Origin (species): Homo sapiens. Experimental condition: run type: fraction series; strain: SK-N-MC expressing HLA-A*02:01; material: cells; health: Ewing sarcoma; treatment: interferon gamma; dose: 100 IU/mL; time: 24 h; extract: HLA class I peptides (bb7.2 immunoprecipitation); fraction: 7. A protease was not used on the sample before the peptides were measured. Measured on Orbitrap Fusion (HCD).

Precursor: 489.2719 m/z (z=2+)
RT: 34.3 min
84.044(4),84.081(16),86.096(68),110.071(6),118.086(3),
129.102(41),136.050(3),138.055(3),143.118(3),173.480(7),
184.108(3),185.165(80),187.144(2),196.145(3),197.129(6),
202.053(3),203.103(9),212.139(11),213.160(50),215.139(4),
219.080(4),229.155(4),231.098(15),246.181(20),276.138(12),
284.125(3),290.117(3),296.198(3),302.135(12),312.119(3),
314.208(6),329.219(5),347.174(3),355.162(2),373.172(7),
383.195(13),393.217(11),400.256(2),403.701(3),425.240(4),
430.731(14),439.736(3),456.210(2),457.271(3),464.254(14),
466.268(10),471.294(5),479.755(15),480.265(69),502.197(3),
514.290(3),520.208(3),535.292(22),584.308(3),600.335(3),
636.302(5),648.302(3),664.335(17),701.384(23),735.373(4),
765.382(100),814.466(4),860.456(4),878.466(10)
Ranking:
1) VLTEAAM(+15.99)KV 0.99
Mods: oxidation on M7
Formula: C42H76N10O14S
Calculated monoisotopic mass: 976.5263 Da
Precursor mass error: +3.0 ppm
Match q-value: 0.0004
Protein: HEAT repeat-containing protein 6 (HEATR6, Q6AI08)
Organism: Homo sapiens
Measured neutral mass: 976.529 Da
Order taken from the database: none
Peak identities:
84.044(4) "immonium E-H2O",84.081(16) "immonium K-NH3",86.096(68) "immonium L/I",110.071(6) "n/a",118.086(3) "y1",
129.102(41) "n/a",136.050(3) "n/a",138.055(3) "n/a",143.118(3) "n/a",173.480(7) "n/a",
184.108(3) "n/a",185.165(80) "a2",187.144(2) "LT-CO internal",196.145(3) "n/a",197.129(6) "LT-H2O internal",
202.053(3) "n/a",203.103(9) "TE-CO internal",212.139(11) "n/a",213.160(50) "b2",215.139(4) "LT internal",
219.080(4) "AM(+15.99) internal",229.155(4) "y2-NH3",231.098(15) "TE internal",246.181(20) "y2",276.138(12) "M(+15.99)K internal",
284.125(3) "TEA-H2O internal",290.117(3) "AAM(+15.99) internal",296.198(3) "b3-H2O",302.135(12) "TEA internal",312.119(3) "n/a",
314.208(6) "b3",329.219(5) "y3-CH4SO",347.174(3) "AM(+15.99)K internal",355.162(2) "n/a",373.172(7) "TEAA internal",
383.195(13) "y7 2+",393.217(11) "y3",400.256(2) "y4-CH4SO",403.701(3) "n/a",425.240(4) "b4-H2O",
430.731(14) "b8 2+",439.736(3) "y8 2+",456.210(2) "n/a",457.271(3) "precursor-CH4SO 2+",464.254(14) "y4",
466.268(10) "n/a",471.294(5) "y5-CH4SO",479.755(15) "n/a",480.265(69) "precursor-H2O 2+",502.197(3) "n/a",
514.290(3) "b5",520.208(3) "n/a",535.292(22) "y5",584.308(3) "n/a",600.335(3) "y6-CH4SO",
636.302(5) "n/a",648.302(3) "n/a",664.335(17) "y6",701.384(23) "y7-CH4SO",735.373(4) "n/a",
765.382(100) "y7",814.466(4) "y8-CH4SO",860.456(4) "b8",878.466(10) "y8"